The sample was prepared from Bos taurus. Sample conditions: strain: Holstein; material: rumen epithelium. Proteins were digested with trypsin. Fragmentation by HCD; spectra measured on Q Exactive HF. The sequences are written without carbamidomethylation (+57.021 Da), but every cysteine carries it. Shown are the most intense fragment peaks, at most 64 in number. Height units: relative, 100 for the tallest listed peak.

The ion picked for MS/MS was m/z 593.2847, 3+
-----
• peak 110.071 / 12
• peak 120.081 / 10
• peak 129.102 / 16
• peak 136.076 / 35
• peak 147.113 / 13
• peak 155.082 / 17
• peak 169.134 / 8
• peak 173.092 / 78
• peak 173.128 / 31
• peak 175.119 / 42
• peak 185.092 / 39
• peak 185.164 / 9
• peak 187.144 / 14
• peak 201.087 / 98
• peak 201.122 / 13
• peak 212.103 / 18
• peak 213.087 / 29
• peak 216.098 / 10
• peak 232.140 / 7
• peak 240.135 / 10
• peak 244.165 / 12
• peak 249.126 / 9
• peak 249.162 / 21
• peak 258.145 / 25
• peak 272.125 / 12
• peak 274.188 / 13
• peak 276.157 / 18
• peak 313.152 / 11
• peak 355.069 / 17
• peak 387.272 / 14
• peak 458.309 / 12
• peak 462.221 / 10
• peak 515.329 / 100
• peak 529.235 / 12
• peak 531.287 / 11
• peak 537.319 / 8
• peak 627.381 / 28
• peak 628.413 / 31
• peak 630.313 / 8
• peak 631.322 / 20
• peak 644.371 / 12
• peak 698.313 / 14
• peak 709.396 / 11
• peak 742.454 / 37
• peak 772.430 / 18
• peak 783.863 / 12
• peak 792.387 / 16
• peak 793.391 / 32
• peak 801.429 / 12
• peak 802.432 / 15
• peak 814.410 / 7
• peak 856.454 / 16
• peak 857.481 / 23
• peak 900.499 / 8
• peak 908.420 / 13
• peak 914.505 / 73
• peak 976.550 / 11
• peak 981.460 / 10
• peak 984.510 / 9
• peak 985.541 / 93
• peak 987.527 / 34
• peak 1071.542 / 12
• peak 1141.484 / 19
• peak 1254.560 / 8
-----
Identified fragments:
- 175.119: y1 +R
- 908.420: y7
Candidates:
1. VAPRTQCGCSCGIRR | doubtful
2. LDGHTSCTLWTPFN(+0.98)K | doubtful
3. LDGHTSCTLWTPFNK isolated at M+1 | doubtful